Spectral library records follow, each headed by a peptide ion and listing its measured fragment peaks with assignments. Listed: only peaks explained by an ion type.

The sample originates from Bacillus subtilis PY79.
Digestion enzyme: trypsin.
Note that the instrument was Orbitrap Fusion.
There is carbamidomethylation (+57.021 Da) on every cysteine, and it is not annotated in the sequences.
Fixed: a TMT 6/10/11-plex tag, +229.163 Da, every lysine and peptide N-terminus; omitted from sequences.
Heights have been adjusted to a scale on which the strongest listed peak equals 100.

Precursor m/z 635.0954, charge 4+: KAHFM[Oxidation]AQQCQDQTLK
101.071	13	Imm-Q
110.071	11	Imm-H
120.081	7	Imm-F
133.043	11	Imm-C(cam)
230.170	52	intact tag
376.277	100	y1
430.248	6	b7(3+)
489.361	52	y2
545.320	16	b5(2+)
572.398	6	y3-H2O
580.839	14	b6(2+)
590.409	79	y3
644.868	21	b7(2+)
658.468	11	b2
701.447	13	y4-NH3
708.897	7	b8(2+)
718.470	14	y4
767.531	27	a3
795.527	62	b3
816.475	7	y5-NH3
833.495	20	y5
914.599	34	a4
942.595	50	b4
1025.632	44	b5-CH4SO
1089.629	38	b5
1090.633	51	b5+i
1096.667	29	b6-CH4SO
1224.728	59	b7-CH4SO
Confidence: 99%

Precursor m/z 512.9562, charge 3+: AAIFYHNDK
110.072	71	Imm-H
120.081	19	Imm-F
136.076	33	Imm-Y
230.171	39	intact tag
252.110	5	int HN
273.135	3	int YH-CO
273.213	3	a1
301.130	4	int YH
301.208	9	b1
344.251	5	a2
372.245	39	b2
376.277	52	y1
457.335	13	a3
485.330	86	b3
491.304	25	y2
588.321	9	y3-NH3
604.404	15	a4
605.347	65	y3
632.398	100	b4
725.381	9	y4-NH3
742.406	37	y4
767.467	19	a5
795.462	39	b5
905.470	8	y5
932.521	4	b6
1046.562	2	b7
1052.537	5	y6
Confidence: 99%

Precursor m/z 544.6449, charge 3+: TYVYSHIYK
110.071	65	Imm-H
136.076	16	Imm-Y
223.156	6	int HI-CO
230.170	31	intact tag
251.150	3	int HI
331.218	8	b1
376.276	37	y1
466.287	3	a2
476.269	2	b2-H2O
494.282	29	b2
539.340	100	y2
565.356	10	a3
593.350	54	b3
652.424	47	y3
728.420	8	a4
756.414	51	b4
789.482	12	y4
815.451	11	a5
825.435	33	b5-H2O
843.446	74	b5
876.515	5	y5
952.509	15	a6
962.495	10	b6-H2O
980.503	13	b6
1039.575	3	y6
1631.921	5	precursor
Confidence: 99%

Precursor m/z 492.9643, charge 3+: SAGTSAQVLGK
101.071	6	Imm-Q
200.103	5	int AQ
230.171	45	intact tag
360.246	2	a2
376.277	21	y1
388.240	6	b2
433.298	100	y2
445.262	12	b3
518.315	5	a4
528.299	7	b4-H2O
546.310	20	b4
546.383	69	y3
605.347	7	a5
615.331	56	b5-H2O
633.342	54	b5
645.451	18	y4
676.384	10	a6
686.369	18	b6-H2O
704.379	41	b6
804.443	14	a7
832.438	62	b7
931.505	6	b8
Confidence: 98%

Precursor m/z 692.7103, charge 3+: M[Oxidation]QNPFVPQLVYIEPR
120.081	9	Imm-F
136.076	10	Imm-Y
175.119	8	y1
226.119	28	int PQ
230.171	32	intact tag
272.173	33	y2
339.204	18	int PQL
438.272	7	int VPQL
441.267	5	b2-CH4SO
505.266	8	b2
514.300	5	y4
555.311	19	b3-CH4SO
591.315	4	a3
601.337	4	int PQLVY
602.283	18	b3-NH3
619.310	100	b3
652.364	4	b4-CH4SO
677.364	20	y5
716.363	8	b4
776.433	23	y6
799.434	26	b5-CH4SO
835.436	8	a5
863.431	22	b5
889.517	28	y7
898.502	13	b6-CH4SO
934.506	5	a6
962.499	13	b6
1000.551	6	y8-NH3
1017.577	9	y8
1114.629	81	y9
1213.692	4	y10
Confidence: 99%